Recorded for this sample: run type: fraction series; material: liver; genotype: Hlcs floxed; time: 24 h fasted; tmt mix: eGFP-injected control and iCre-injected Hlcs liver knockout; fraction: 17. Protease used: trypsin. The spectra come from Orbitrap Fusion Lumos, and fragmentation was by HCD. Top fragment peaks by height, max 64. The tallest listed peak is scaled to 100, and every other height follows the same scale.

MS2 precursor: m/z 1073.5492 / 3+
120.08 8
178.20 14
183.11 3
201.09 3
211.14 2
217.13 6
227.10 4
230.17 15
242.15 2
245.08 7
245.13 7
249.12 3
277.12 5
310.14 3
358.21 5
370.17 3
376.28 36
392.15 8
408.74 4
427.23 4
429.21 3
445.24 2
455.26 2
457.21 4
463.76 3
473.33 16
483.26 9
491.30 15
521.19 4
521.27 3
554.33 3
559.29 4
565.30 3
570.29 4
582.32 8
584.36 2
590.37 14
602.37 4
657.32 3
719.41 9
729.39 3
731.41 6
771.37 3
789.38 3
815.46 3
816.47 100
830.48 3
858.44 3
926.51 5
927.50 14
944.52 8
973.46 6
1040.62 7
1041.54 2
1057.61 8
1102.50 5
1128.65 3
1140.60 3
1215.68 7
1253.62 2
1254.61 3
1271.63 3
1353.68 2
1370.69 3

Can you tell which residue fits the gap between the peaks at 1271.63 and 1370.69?
Gap 99.06: valine (V), residue mass 99.07.

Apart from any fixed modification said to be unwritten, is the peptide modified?
Affirmative: a TMT 6/10/11-plex tag on K27.

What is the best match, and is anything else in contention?
ETPFLSNPGTNLVFEDEISALQPEVDK[+229.1629] 99%

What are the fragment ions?
376.28 = y1+, 491.30 = y2+, 590.37 = y3+, 719.41 = y4+, 816.47 = y5+, 408.74 = y5++, 944.52 = y6+, 1057.61 = y7+, 1128.65 = y8+, 1215.68 = y9+, 789.38 = b7+, 1271.63 = b12+, 1370.69 = b13+, 926.51 = y6-H2O+, 927.50 = y6-NH3+, 463.76 = y6-H2O++, 310.14 = b3-H2O+, 457.21 = b4-H2O+, 570.29 = b5-H2O+, 657.32 = b6-H2O+, 771.37 = b7-H2O+, 1253.62 = b12-H2O+, 1254.61 = b12-NH3+, 1353.68 = b13-NH3+, 217.13 = int(PF-CO), 227.10 = int(PE), 242.15 = int(LQ), 245.08 = int(ED), 245.13 = int(PF), 249.12 = int(FE-CO), 277.12 = int(FE), 358.21 = int(PFL), 370.17 = int(NPGT), 392.15 = int(FED), 445.24 = int(PFLS), 483.26 = int(PGTNL), 521.19 = int(FEDE), 559.29 = int(PFLSN), 582.32 = int(PGTNLV), 120.08 = imm. F, 230.17 = whole tag

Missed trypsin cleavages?
There are none.

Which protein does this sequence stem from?
5'-nucleotidase (Nt5e, Q61503), residues 182 to 208; the same sequence is also encoded elsewhere (other genes: 1).